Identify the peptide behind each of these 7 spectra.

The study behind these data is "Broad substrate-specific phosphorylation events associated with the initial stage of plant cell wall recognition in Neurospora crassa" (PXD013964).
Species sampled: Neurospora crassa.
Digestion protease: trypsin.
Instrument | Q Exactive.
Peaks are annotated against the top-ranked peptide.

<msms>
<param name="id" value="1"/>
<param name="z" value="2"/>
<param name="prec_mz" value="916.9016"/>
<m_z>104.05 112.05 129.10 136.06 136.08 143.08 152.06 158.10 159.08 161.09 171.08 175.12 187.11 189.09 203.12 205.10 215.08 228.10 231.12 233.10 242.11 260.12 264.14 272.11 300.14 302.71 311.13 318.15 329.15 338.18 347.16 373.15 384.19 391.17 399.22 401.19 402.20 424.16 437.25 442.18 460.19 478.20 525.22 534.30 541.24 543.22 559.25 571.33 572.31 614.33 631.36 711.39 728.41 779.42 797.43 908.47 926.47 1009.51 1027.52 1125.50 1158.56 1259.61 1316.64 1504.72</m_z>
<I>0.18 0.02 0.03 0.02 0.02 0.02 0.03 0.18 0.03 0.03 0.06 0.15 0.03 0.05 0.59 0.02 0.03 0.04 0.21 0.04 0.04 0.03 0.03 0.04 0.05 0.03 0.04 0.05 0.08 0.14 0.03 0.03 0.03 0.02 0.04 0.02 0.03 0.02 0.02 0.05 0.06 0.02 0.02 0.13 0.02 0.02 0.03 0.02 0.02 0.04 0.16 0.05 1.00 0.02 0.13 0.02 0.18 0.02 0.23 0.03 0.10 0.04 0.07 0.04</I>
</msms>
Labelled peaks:
* 104.05 = imm M
* 136.08 = imm Y
* 159.08 = internal TG
* 161.09 = internal ST-CO
* 171.08 = internal ST-H2O
* 175.12 = y1
* 187.11 = internal VS
* 189.09 = internal ST
* 203.12 = a2
* 205.10 = internal TM-CO
* 215.08 = internal TM-H2O
* 231.12 = b2
* 233.10 = internal TM
* 242.11 = internal TGT-H2O
* 260.12 = internal TGT
* 300.14 = b3-H2O
* 318.15 = b3
* 338.18 = y2
* 347.16 = internal STGT
* 391.17 = internal TGTM
* 401.19 = b4-H2O
* 437.25 = y3
* 534.30 = y4
* 559.25 = b6-H2O
* 614.33 = y5-NH3
* 631.36 = y5
* 711.39 = y6-NH3
* 728.41 = y6
* 797.43 = y7-H3PO4
* 926.47 = y8-H3PO4
* 1027.52 = y9-H3PO4
* 1125.50 = y9
* 1158.56 = y10-H3PO4
* 1259.61 = y11-H3PO4
* 1316.64 = y12-H3PO4
* 1504.72 = y14-H3PO4
Best match: MVSTGTMTES[+79.9663]PPPVYR
How sure: very high
Also possible: -
Modified residues: phosphorylation on S10 | Explained intensity: 80% | Bonds covered: 9 of 15 | From protein: non-specific serine/threonine protein kinase (stk-38, Q7SBC1) | Taxon: Neurospora crassa | Order not shown by the fragments: M1-V2, T4-M7, T8-S10

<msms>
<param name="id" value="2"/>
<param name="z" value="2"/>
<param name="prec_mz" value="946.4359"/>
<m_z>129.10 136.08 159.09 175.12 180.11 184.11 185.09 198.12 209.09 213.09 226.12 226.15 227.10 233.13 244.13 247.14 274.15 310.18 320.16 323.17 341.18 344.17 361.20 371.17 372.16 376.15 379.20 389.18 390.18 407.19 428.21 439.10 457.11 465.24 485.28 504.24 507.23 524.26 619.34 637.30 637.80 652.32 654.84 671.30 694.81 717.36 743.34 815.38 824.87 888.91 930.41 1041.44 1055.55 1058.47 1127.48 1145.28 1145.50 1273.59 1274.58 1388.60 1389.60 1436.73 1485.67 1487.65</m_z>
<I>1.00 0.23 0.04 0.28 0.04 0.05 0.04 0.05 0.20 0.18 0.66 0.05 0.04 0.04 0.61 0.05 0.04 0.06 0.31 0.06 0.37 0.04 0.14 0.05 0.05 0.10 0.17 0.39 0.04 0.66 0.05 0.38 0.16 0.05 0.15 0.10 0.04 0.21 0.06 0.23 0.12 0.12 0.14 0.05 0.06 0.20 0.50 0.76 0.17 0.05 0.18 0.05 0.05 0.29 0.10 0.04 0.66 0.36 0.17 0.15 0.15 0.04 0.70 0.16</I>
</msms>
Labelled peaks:
* 136.08 = imm Y
* 159.09 = imm W
* 175.12 = y1
* 185.09 = internal PD-CO
* 213.09 = internal PD
* 226.12 = b2-H2O
* 227.10 = b2-NH3
* 244.13 = b2
* 341.18 = internal PDK
* 344.17 = y2-NH3
* 361.20 = y2
* 376.15 = internal YPD
* 379.20 = a3
* 389.18 = b3-H2O
* 407.19 = b3
* 428.21 = internal PDKS
* 504.24 = b4
* 507.23 = y3-NH3
* 524.26 = y3
* 637.30 = y9 2+
* 652.32 = y4
* 671.30 = internal PDKSQD
* 694.81 = y10 2+
* 743.34 = y11 2+
* 815.38 = y5
* 824.87 = y12 2+
* 888.91 = y13 2+
* 930.41 = y6
* 1041.44 = y7-NH3
* 1058.47 = y7
* 1127.48 = y8-H2O
* 1145.50 = y8
* 1273.59 = y9
* 1388.60 = y10
* 1389.60 = y10 isotope
* 1485.67 = y11
Best match: DKYPDKSQDYQYWR
How sure: very high
Also possible: -
Modified residues: none | Explained intensity: 70% | Bonds covered: 13 of 13 | From protein: ATP-binding cassette sub-family F member 2 (NCU08920, Q1K670) | Taxon: Neurospora crassa | Order not shown by the fragments: none

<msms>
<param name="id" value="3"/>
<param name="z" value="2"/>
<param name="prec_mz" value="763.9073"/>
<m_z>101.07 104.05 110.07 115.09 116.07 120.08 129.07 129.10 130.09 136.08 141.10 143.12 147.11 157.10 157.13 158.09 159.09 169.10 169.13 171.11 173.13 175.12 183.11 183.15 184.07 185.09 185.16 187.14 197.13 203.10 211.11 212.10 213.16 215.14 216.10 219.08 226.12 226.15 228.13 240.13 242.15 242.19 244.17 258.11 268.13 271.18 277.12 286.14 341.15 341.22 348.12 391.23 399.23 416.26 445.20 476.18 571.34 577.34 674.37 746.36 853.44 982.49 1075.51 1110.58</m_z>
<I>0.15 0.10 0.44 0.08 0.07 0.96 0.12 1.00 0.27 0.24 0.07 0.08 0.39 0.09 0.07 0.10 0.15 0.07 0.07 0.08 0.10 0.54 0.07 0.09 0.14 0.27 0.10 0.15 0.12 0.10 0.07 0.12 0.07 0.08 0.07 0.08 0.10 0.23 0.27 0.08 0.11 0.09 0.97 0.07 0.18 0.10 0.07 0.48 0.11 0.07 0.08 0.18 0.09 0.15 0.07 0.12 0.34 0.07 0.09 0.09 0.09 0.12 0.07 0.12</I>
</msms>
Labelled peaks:
* 120.08 = imm F
* 129.10 = y1-H2O
* 130.09 = y1-NH3
* 147.11 = y1
* 185.09 = b2-H2O
* 203.10 = b2
* 226.15 = y2-H2O
* 244.17 = y2
* 286.14 = b3-H2O
* 391.23 = y3
* 577.34 = y5
* 674.37 = b6
* 853.44 = y7
* 982.49 = y8
* 1110.58 = y9
Best match: TTTLKEFESVFPK
How sure: very high
Also possible: -
Modified residues: none | Explained intensity: 47% | Bonds covered: 8 of 12 | From protein: Farnesyl pyrophosphate synthase (fpp, Q92250) | Taxon: Neurospora crassa | Order not shown by the fragments: T3-L4, F7-E8, S9-V10

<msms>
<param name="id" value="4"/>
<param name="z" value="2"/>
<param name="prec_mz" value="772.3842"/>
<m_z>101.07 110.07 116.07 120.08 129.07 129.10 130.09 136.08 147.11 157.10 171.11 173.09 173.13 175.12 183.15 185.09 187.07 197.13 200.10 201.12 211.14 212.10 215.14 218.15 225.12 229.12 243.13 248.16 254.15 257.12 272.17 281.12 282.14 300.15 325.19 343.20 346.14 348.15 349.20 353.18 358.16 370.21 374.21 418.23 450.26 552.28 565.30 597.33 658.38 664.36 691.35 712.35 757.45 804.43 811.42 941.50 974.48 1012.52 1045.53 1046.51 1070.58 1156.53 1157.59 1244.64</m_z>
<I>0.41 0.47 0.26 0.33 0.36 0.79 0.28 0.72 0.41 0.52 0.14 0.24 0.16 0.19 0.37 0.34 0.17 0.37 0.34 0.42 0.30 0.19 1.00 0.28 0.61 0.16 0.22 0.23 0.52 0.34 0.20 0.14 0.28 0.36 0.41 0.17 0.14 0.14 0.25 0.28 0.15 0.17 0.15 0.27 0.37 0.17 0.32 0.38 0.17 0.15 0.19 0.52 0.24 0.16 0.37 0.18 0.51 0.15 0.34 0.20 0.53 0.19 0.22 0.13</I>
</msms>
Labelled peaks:
* 101.07 = imm Q
* 120.08 = imm F
* 129.07 = internal GA
* 129.10 = y1-H2O
* 130.09 = y1-NH3
* 136.08 = imm Y
* 147.11 = y1
* 171.11 = internal LG
* 200.10 = internal AQ
* 215.14 = a2
* 225.12 = b2-H2O
* 243.13 = b2
* 248.16 = y2
* 257.12 = internal GAQ
* 282.14 = b3-H2O
* 300.15 = b3
* 349.20 = y3
* 353.18 = b4-H2O
* 370.21 = internal LGAQ
* 450.26 = y4
* 552.28 = b6-H2O
* 597.33 = y5
* 712.35 = y6
* 811.42 = y7
* 974.48 = y8
* 1045.53 = y9
* 1244.64 = y11
Best match: ELGAQAYVDFTTTK
How sure: very high
Also possible: -
Modified residues: none | Explained intensity: 52% | Bonds covered: 11 of 13 | From protein: Alcohol dehydrogenase 1 (adh-1, Q9P6C8) | Taxon: Neurospora crassa | Order not shown by the fragments: E1-L2, A4-Q5

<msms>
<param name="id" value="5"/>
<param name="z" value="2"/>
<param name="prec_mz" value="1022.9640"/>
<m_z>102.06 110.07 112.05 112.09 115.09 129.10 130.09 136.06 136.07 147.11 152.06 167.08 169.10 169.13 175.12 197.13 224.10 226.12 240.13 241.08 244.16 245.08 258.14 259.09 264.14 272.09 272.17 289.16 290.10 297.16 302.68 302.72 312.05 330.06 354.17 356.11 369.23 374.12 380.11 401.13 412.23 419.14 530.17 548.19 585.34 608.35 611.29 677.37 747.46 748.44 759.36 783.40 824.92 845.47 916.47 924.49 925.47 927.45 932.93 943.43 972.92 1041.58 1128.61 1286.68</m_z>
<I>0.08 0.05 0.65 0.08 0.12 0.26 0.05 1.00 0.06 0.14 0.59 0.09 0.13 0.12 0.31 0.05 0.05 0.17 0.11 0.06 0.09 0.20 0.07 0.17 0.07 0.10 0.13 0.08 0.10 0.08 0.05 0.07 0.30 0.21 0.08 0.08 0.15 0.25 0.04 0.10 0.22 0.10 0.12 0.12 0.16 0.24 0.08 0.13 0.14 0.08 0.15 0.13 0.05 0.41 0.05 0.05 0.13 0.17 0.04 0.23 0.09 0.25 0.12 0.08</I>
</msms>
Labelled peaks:
* 102.06 = imm E
* 110.07 = imm H
* 129.10 = y1-H2O
* 130.09 = y1-NH3
* 147.11 = y1
* 258.14 = y2-NH3
* 272.09 = b3-H2O
* 290.10 = b3
* 356.11 = internal DEE-H2O
* 374.12 = internal DEE
* 401.13 = b4-H2O
* 412.23 = y3
* 419.14 = b4
* 530.17 = b5-H2O
* 548.19 = b5
* 608.35 = y5
* 677.37 = y6-H3PO4
* 845.47 = y8-H3PO4
* 943.43 = y8
* 1041.58 = y10-H3PO4
* 1128.61 = y11-H3PO4
* 1286.68 = y13-H3PO4
Best match: SSDEELSASPVPAS[+79.9663]PVHQK
How sure: very high
Also possible: -
Modified residues: phosphorylation on S14 | Explained intensity: 33% | Bonds covered: 7 of 18 | From protein: Dynactin, 150 kDa isoform (ro-3, Q01397) | Taxon: Neurospora crassa | Order not shown by the fragments: S1-D3, L6-V11, P12-S14, P15-V16, H17-Q18

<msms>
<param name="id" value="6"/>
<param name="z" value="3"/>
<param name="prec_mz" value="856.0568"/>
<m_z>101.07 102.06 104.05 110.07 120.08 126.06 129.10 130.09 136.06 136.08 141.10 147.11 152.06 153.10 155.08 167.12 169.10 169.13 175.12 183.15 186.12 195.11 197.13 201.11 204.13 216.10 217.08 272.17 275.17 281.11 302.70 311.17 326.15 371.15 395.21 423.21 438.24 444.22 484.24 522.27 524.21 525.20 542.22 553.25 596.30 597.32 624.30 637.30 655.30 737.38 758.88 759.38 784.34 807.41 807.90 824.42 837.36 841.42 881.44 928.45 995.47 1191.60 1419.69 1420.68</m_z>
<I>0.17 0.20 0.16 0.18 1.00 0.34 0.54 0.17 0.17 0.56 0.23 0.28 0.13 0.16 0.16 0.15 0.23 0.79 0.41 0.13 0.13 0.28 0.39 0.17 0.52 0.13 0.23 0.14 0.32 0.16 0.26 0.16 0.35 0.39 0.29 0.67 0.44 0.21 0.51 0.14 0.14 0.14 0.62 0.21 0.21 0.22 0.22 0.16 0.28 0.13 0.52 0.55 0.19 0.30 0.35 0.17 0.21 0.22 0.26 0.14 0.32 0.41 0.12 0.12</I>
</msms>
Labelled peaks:
* 101.07 = imm Q
* 102.06 = imm E
* 104.05 = imm M
* 129.10 = y1-H2O
* 130.09 = y1-NH3
* 136.08 = imm Y
* 147.11 = y1
* 186.12 = y2-H2O
* 204.13 = y2
* 217.08 = b2
* 275.17 = y3
* 311.17 = internal PVN
* 423.21 = internal PPPM
* 438.24 = y4
* 542.22 = b6-H3PO4
* 596.30 = y12 2+
* 624.30 = y6
* 655.30 = b7-H3PO4
* 737.38 = y7
* 758.88 = y15 2+
* 759.38 = y15 2+ isotope
* 784.34 = b8-H3PO4
* 807.41 = y16 2+
* 824.42 = y8
* 881.44 = y9
* 995.47 = y10
* 1191.60 = y12
* 1419.69 = y14
Best match: SES[+79.9663]QGAIEAPPPMPVNGSLADYAGK
How sure: high
Also possible: S[+79.9663]ESQGAIEAPPPMPVNGSLADYAGK (very low)
Modified residues: phosphorylation on S3 | Explained intensity: 48% | Bonds covered: 14 of 24 | From protein: Filamentation protein (NCU16652, U9W303) | Taxon: Neurospora crassa | Order not shown by the fragments: S1-E2, S3-A9, P12-M13, P14-V15, A20-D21

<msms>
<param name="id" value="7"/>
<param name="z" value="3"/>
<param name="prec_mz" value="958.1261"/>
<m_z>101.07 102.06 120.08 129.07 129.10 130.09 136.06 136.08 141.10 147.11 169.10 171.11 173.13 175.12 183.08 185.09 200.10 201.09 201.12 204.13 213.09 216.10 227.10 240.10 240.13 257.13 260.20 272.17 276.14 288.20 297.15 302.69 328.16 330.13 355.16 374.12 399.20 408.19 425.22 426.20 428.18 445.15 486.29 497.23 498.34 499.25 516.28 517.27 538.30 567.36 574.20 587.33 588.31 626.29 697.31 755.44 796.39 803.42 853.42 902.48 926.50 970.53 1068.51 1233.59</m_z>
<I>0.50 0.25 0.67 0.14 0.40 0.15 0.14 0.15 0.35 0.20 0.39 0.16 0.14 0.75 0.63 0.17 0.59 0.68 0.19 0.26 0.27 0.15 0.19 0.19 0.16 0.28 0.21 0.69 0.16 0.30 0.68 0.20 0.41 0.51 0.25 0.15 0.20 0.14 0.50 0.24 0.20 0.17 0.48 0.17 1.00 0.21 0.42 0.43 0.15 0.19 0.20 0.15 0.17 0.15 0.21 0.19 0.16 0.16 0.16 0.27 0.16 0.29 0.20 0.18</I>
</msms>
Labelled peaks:
* 101.07 = imm Q
* 120.08 = imm F
* 175.12 = y1
* 183.08 = b2-NH3
* 200.10 = b2
* 288.20 = y2
* 297.15 = internal PAQ
* 328.16 = b3
* 399.20 = b4
* 425.22 = internal PAQQ
* 498.34 = y4
* 538.30 = internal PAQQL
* 567.36 = y5-H3PO4
* 755.44 = y7-H3PO4
* 853.42 = y7
* 970.53 = y9-H3PO4
* 1068.51 = y9
Best match: AQQANSSSFPAQQLAFQSQSTS[+79.9663]PILR
How sure: high
Also possible: -
Modified residues: phosphorylation on S22 | Explained intensity: 39% | Bonds covered: 8 of 25 | From protein: Transcription factor MST12 (pp-1, Q1K623) | Taxon: Neurospora crassa | Order not shown by the fragments: A1-Q2, N5-Q17, S18-Q19, S20-S22, P23-I24